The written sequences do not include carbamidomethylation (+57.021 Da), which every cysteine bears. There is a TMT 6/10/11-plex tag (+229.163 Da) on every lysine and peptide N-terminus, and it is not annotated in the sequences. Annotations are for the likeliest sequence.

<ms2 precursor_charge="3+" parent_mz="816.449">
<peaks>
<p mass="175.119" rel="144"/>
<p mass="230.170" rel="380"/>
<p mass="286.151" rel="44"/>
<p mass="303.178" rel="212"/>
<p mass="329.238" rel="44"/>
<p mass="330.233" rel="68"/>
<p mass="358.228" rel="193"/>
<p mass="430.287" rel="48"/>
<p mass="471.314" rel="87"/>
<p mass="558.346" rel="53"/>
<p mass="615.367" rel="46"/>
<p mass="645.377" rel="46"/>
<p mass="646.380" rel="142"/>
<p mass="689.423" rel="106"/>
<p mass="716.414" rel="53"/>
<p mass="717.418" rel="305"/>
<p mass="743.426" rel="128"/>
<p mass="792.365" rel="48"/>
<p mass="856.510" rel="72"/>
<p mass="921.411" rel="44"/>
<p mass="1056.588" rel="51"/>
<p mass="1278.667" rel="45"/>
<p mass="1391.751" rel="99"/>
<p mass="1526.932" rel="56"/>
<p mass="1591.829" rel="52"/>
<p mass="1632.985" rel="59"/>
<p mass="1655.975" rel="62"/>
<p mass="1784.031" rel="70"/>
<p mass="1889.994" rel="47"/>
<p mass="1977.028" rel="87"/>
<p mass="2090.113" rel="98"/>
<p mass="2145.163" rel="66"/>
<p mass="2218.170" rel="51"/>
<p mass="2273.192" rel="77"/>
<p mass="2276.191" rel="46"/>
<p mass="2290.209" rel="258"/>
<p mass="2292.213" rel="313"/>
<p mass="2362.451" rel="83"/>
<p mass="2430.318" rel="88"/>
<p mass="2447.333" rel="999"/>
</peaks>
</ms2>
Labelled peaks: y1+ +R 175.119, y2+ +Q 303.178, y6+ 792.365, y7+ +E 921.411, y8+ +K 1278.667, y9+ +L 1391.751, y11+ +AE 1591.829, y14+ +GQL 1889.994, y15+ +S 1977.028, y16+ +L 2090.113, b1+ +Q 358.228, b2+ +L 471.314, b3+ +S 558.346, b4+ +G 615.367, b5+ +Q 743.426, b6+ +L 856.510, b8+ +AE 1056.588, b10+ +LK 1526.932, b11+ +E 1655.975, b12+ +Q 1784.031, b15+ +MTE 2145.163, y2-NH3+ 286.151, a1+ 330.233, precursor+ 2447.333, tag ion 230.170
Peptide: QLSGQLAELKEQMTEQR, probability 99%
Calculated monoisotopic mass: 2446.3256 Da | Bond coverage: 13 of 16 | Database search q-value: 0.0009 | Species: Homo sapiens

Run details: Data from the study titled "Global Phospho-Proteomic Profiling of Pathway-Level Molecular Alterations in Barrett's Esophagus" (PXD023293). Organism of origin: Homo sapiens. Sample details: material: esophageal biopsy; multiplexed: Barrett's esophagus, paired adjacent normal and non-Barrett's control biopsies. Protein cleavage by trypsin. Which instrument? Q Exactive HF-X. Fragment m/z values are singly charged equivalents where a charge could be assigned, and as recorded otherwise.